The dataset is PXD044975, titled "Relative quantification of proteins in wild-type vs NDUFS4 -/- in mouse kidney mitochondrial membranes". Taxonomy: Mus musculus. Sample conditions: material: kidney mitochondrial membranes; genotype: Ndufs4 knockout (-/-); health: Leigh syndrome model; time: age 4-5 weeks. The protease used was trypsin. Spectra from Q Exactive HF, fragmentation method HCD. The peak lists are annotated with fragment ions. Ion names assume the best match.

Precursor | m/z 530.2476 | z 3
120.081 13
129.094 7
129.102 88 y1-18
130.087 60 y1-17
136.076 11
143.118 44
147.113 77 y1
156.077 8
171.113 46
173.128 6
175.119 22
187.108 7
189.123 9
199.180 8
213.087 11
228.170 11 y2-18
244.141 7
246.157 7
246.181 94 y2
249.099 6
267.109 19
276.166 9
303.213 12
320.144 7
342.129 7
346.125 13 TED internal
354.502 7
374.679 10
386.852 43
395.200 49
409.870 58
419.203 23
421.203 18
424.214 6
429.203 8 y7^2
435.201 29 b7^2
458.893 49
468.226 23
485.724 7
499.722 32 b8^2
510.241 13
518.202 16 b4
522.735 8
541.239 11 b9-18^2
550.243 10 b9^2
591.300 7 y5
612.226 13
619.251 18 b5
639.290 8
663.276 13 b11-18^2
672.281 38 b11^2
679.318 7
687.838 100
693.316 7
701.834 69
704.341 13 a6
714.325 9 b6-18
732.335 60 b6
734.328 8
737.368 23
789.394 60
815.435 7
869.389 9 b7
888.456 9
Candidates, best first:
- MRDDTLHETEDVK (prob. 99%)
PTMs: none
Calculated mass: 1587.7199 Da
Error: +0.7 ppm
Share of listed intensity explained: 41%
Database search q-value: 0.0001
Protein match: Cytochrome b-c1 complex subunit 7 (Uqcrb, Q9D855)
Location: 33-45
Species: Mus musculus
Neutral mass: 1587.721 Da
Stretches of unproven order: M1-D4, E10-D11